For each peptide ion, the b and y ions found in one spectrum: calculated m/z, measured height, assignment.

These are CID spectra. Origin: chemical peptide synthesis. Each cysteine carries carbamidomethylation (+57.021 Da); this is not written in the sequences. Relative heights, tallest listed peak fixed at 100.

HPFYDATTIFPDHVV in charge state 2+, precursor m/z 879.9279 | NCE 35
354.214 8 y3
469.241 3 y4
523.751 3 b9 2+
566.293 47 y5
660.278 6 b5
703.325 6 b12 2+
713.362 58 y6
762.872 58 y13 2+
771.854 42 b13 2+
811.398 42 y14 2+
821.388 100 b14 2+
826.446 17 y7
832.362 3 b7
927.493 6 y8
1028.541 31 y9
1046.494 31 b9
1099.578 14 y10
1193.563 44 b10
1214.605 6 y11
1377.668 19 y12
1405.642 6 b12
1524.737 69 y13
1621.790 6 y14

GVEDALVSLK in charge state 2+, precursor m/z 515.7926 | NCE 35
147.113 1 y1
157.097 12 b2
260.197 9 y2
286.140 10 b3
315.713 1 y6 2+
347.229 93 y3
401.167 14 b4
437.748 27 y8 2+
446.297 35 y4
472.204 19 b5
487.282 9 y9 2+
559.381 25 y5
585.288 28 b6
630.419 17 y6
684.356 67 b7
745.445 45 y7
771.388 11 b8
874.488 100 y8
884.472 5 b9

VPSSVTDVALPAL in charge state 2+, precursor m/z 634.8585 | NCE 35
300.192 53 y3
413.276 6 y4
484.313 3 y5
571.309 2 b6
583.381 1 y6
686.336 1 b7
785.404 6 b8
856.441 8 b9
969.525 100 b10
1137.615 4 b12

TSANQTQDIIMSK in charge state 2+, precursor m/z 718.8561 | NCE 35
234.145 25 y2
260.124 2 b3
365.185 82 y3
374.167 12 b4
417.723 1 y7 2+
468.247 4 y8 2+
478.269 74 y4
502.226 26 b5
532.276 12 y9 2+
589.298 36 y10 2+
591.353 23 y5
603.273 11 b6
624.816 69 y11 2+
668.332 11 y12 2+
706.380 35 y6
731.332 4 b7
834.439 40 y7
846.359 14 b8
935.487 100 y8
959.443 28 b9
1063.545 36 y9
1072.527 42 b10
1177.588 40 y10
1203.567 27 b11
1248.625 13 y11
1290.599 16 b12

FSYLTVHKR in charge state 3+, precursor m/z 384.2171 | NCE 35
175.119 3 y1
220.640 1 y3 2+
235.108 26 b2
270.174 1 y4 2+
303.214 1 y2
320.698 5 y5 2+
377.240 15 y6 2+
440.273 2 y3
458.772 100 y7 2+
502.288 61 y8 2+
539.341 1 y4
640.389 3 y5

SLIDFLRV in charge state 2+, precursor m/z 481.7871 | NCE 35
201.123 50 b2
274.187 18 y2
314.207 29 b3
381.729 34 y6 2+
387.271 22 y3
423.248 96 b7 2+
429.234 12 b4
438.271 4 y7 2+
534.340 15 y4
576.303 11 b5
649.367 72 y5
689.387 9 b6
762.451 100 y6
845.488 20 b7